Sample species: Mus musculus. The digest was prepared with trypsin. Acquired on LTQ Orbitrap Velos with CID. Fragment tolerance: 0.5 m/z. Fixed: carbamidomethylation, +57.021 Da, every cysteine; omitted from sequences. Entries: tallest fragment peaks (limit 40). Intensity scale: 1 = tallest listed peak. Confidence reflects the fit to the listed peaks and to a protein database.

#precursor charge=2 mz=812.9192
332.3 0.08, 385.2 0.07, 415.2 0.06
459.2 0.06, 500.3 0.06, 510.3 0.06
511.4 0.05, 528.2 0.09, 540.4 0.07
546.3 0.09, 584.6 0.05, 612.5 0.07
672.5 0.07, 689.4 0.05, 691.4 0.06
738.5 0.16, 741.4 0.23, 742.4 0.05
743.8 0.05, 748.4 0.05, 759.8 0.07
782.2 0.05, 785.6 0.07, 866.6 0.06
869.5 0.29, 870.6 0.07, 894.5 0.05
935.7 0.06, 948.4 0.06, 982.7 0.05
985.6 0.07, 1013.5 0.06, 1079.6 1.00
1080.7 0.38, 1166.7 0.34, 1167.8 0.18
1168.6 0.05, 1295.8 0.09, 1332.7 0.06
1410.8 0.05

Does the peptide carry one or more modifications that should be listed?
Yes, record a heavy SILAC label on K14.

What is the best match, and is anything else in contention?
1. LTDESPIQENLTEK[+8.0142] (99%)

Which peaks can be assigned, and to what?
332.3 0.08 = ?, 385.2 0.07 = y3, 415.2 0.06 = ?
459.2 0.06 = b4, 500.3 0.06 = ?, 510.3 0.06 = ?
511.4 0.05 = ?, 528.2 0.09 = b5-H2O, 540.4 0.07 = y9++
546.3 0.09 = b5, 584.6 0.05 = ?, 612.5 0.07 = y5
672.5 0.07 = ?, 689.4 0.05 = ?, 691.4 0.06 = ?
738.5 0.16 = b7-H2O, 741.4 0.23 = y6, 742.4 0.05 = y6 iso1
743.8 0.05 = ?, 748.4 0.05 = ?, 759.8 0.07 = ?
782.2 0.05 = ?, 785.6 0.07 = ?, 866.6 0.06 = ?
869.5 0.29 = y7, 870.6 0.07 = y7 iso1, 894.5 0.05 = ?
935.7 0.06 = ?, 948.4 0.06 = ?, 982.7 0.05 = ?
985.6 0.07 = a9, 1013.5 0.06 = b9, 1079.6 1.00 = y9
1080.7 0.38 = y9 iso1, 1166.7 0.34 = y10, 1167.8 0.18 = y10 iso1
1168.6 0.05 = ?, 1295.8 0.09 = y11, 1332.7 0.06 = ?
1410.8 0.05 = y12

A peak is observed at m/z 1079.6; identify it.
m/z 1079.6 is labelled y9, which refers to the last 9 residues (PIQENLTEK), charge 1+.

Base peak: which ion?
m/z 1079.6 is identified as y9, representing the last 9 residues (PIQENLTEK), charge 1+.